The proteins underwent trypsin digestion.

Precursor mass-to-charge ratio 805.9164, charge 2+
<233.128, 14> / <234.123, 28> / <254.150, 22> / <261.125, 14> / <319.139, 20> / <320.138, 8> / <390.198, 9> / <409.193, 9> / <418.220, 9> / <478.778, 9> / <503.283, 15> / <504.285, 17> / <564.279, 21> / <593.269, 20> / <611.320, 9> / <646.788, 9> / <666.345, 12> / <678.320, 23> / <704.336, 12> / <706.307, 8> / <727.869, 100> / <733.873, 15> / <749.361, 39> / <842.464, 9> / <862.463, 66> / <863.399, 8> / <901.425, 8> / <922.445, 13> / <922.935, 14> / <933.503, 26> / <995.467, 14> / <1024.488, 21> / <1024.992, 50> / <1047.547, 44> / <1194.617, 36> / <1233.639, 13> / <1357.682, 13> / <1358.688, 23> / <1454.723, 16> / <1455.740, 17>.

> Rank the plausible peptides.
[Carbamidomethyl]-VPYFNAPVYLENK 0.85

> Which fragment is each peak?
{"PY-CO internal": 233.128, "b2": 254.150, "PY internal": 261.125, "y3": 390.198, "y4": 503.283, "b4": 564.279, "PYFNA internal": 593.269, "y5": 666.345, "b5": 678.320, "y12++": 727.869, "b6": 749.361, "y7": 862.463, "y8": 933.503, "y9": 1047.547, "y10": 1194.617, "y11": 1357.682, "y12": 1454.723}

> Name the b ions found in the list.
b2, b4, b5 and b6.

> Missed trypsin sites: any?
There are none.

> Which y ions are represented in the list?
y3, y4, y5, y7, y8, y9, y10, y11 and y12.

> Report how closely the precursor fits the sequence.
Theory gives m/z 805.9143; the error is then +2.6 ppm.